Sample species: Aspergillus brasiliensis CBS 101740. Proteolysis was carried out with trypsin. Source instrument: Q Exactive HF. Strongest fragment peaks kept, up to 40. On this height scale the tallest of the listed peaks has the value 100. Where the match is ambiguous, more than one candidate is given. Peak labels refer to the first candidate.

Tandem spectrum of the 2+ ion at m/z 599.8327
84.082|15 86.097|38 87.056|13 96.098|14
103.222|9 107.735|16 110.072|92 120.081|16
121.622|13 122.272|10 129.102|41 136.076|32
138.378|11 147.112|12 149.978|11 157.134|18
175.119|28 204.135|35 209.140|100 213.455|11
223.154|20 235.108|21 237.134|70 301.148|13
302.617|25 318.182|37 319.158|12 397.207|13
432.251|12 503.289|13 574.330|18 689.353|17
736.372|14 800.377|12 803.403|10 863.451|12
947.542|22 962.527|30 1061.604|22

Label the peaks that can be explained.
147.112 y1 +K | 204.135 y2 +G | 318.182 y3 +N | 863.451 y8 | 962.527 y9 +V | 1061.604 y10 +V | 237.134 b2 +HV | 129.102 y1-18 | 301.148 y3-17 | 209.140 a2 | 84.082 K-17 immonium | 86.097 L/I immonium | 87.056 N immonium | 110.072 H immonium | 120.081 F immonium

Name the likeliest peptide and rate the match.
HVVFGEVINGK
P(correct): 0.99

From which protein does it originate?
peptidylprolyl isomerase (ASPBRDRAFT_548344, A0A1L9ULU1), residues 137 to 147.

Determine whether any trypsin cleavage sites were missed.
There are none.

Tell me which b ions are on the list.
b2.